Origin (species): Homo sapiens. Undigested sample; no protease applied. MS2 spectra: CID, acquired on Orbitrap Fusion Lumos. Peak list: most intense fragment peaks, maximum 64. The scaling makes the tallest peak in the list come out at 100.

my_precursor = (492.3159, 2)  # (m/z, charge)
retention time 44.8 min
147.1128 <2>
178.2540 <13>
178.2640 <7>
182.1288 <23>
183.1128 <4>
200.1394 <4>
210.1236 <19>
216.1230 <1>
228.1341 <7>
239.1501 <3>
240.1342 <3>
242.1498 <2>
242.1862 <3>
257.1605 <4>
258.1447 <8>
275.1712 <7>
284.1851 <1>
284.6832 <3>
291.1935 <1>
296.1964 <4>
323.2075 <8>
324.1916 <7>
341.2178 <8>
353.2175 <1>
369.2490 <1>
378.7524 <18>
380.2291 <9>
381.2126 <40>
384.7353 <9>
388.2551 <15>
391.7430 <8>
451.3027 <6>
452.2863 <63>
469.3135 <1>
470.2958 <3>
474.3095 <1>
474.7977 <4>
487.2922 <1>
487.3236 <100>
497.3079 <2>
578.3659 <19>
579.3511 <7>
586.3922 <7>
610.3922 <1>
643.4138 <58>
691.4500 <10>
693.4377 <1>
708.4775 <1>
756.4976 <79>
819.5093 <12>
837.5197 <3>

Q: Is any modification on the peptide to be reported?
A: Negative.

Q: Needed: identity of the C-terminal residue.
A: Glycine (G)

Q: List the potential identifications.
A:
1) VAVAGVVLAKG (99%)

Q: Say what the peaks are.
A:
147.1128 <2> n/a
178.2540 <13> n/a
178.2640 <7> n/a
182.1288 <23> n/a
183.1128 <4> n/a
200.1394 <4> AK internal
210.1236 <19> n/a
216.1230 <1> n/a
228.1341 <7> VAG internal
239.1501 <3> n/a
240.1342 <3> n/a
242.1498 <2> AVA internal
242.1862 <3> a(3)
257.1605 <4> y(3)-H2O
258.1447 <8> y(3)-NH3
275.1712 <7> y(3)
284.1851 <1> n/a
284.6832 <3> n/a
291.1935 <1> n/a
296.1964 <4> n/a
323.2075 <8> b(4)-H2O
324.1916 <7> n/a
341.2178 <8> b(4)
353.2175 <1> n/a
369.2490 <1> GVVL internal
378.7524 <18> n/a
380.2291 <9> b(5)-H2O
381.2126 <40> n/a
384.7353 <9> n/a
388.2551 <15> y(4)
391.7430 <8> n/a
451.3027 <6> n/a
452.2863 <63> n/a
469.3135 <1> a(6)
470.2958 <3> y(5)-NH3
474.3095 <1> n/a
474.7977 <4> n/a
487.2922 <1> n/a
487.3236 <100> y(5)
497.3079 <2> b(6)
578.3659 <19> b(7)-H2O
579.3511 <7> n/a
586.3922 <7> y(6)
610.3922 <1> n/a
643.4138 <58> y(7)
691.4500 <10> b(8)-H2O
693.4377 <1> n/a
708.4775 <1> n/a
756.4976 <79> n/a
819.5093 <12> n/a
837.5197 <3> n/a

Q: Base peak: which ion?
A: The peak at m/z 487.3236 is the ion y(5), which here means the last 5 residues (VLAKG), charge 1+.